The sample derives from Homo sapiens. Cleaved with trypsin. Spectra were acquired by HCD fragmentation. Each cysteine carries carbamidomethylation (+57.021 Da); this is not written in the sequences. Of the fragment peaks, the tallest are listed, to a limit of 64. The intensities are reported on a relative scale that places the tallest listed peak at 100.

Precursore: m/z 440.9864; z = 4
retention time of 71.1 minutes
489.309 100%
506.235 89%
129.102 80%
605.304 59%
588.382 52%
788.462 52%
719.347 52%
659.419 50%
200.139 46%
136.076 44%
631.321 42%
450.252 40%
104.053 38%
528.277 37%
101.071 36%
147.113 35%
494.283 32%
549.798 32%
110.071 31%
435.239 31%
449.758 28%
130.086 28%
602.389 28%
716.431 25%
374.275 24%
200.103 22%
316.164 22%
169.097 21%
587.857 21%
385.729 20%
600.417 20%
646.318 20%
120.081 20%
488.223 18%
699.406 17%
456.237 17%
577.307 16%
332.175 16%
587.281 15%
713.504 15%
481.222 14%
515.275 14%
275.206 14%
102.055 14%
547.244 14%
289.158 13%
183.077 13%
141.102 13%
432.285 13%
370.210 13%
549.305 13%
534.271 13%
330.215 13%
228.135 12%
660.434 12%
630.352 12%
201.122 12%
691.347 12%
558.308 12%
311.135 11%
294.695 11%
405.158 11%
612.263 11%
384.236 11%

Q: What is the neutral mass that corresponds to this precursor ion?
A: 1759.916 Da, the result of (m/z minus 1.00728) times 4.

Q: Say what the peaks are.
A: 101.071 = Imm-Q; 102.055 = Imm-E; 104.053 = Imm-M; 129.102 = y1-H2O; 130.086 = y1-NH3; 147.113 = y1; 200.139 = a2; 228.135 = b2; 294.695 = y5²⁺; 330.215 = y6²⁺; 384.236 = b3; 385.729 = y7-H2O²⁺; 449.758 = y8-H2O²⁺; 450.252 = y8-NH3²⁺; 489.309 = y4; 494.283 = y9²⁺; 515.275 = b4; 547.244 = RMMQ internal; 549.305 = y10-H2O²⁺; 549.798 = y10-NH3²⁺; 558.308 = y10²⁺; 587.281 = b10²⁺; 588.382 = y5; 646.318 = b5; 659.419 = y6; 788.462 = y7

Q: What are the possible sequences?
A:
* NIRMMQAQEAVSRVK - 0.99

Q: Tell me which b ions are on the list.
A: b2, b3, b4, b5 and b10.

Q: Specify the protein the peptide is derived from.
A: Amyloid-beta A4 precursor protein-binding family A member 2 (APBA2, Q99767), residues 391 to 405.